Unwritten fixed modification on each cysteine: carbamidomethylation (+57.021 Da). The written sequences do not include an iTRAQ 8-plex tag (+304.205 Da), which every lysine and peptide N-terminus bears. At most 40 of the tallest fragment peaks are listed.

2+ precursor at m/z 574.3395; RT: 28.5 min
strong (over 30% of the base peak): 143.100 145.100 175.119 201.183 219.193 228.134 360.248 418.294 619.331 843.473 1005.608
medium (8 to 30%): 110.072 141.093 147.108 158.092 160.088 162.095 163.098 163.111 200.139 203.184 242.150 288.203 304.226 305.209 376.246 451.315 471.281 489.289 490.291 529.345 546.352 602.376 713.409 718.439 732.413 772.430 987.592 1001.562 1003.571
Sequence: ANELQLR (98%)
Modifications: only the fixed ones
Theoretical neutral mass: 1146.6664 Da
Precursor mass error: -1.7 ppm
Intensity explained: 24%
Bond coverage: 6 of 6
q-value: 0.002
Protein match: Plectin (PLEC, Q15149)
Position in protein: 411-417
Observed mass: 1146.664 Da
Order not shown by the fragments: none
Fragment matches: y1-17 at 158.092, y1 at 175.119, y2 at 288.203, intact tag at 305.209, b1 at 376.246, b2 at 490.291, y4 at 529.345, b3 at 619.331, b4 at 732.413, y6 at 772.430

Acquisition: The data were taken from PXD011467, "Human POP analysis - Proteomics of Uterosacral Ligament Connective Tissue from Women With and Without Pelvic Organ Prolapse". Sample from Homo sapiens. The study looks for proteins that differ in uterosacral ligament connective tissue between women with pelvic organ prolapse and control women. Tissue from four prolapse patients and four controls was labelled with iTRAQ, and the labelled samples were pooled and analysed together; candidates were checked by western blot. Sample conditions: material: uterosacral ligament connective tissue. The proteins underwent trypsin digestion. Acquisition was done on Q Exactive.